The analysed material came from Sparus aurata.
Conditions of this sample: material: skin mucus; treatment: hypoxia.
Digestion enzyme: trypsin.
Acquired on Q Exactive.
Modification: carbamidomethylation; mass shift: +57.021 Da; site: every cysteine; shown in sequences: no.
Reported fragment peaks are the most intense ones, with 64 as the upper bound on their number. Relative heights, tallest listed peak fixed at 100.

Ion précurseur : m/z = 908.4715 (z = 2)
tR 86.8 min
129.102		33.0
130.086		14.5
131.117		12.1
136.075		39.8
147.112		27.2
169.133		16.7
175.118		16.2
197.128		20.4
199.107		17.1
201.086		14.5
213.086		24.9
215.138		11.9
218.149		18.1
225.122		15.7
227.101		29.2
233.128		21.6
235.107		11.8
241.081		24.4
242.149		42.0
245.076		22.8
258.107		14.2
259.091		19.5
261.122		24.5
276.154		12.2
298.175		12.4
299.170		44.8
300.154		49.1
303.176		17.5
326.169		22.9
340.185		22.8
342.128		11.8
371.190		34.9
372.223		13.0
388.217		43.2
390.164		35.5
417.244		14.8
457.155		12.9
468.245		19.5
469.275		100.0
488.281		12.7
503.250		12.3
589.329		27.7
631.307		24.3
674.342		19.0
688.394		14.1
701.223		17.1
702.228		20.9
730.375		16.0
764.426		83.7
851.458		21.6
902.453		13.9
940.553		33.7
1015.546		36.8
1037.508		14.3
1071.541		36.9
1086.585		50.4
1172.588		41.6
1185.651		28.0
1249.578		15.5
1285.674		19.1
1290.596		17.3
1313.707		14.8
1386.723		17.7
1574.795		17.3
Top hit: IQGMTLTGYSPPTPPQK (prob. 0.99)
Modified residues: none
Formula: C81H130N20O25S
Calculated monoisotopic mass: 1814.9237 Da
Cleavages seen: 11 of 16
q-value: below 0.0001
Species: Sparus aurata
What each peak is:
- 147.112: y(1) +K
- 372.223: y(3) +PQ
- 469.275: y(4) +P
- 764.426: y(7) +PPT
- 851.458: y(8) +S
- 1071.541: y(10) +GY
- 1172.588: y(11) +T
- 1285.674: y(12) +L
- 1386.723: y(13) +T
- 1574.795: y(15) +GM
- 242.149: b(2) +IQ
- 299.170: b(3) +G
- 129.102: y(1)-H2O
- 130.086: y(1)-NH3
- 225.122: b(2)-NH3
- 136.075: immonium Y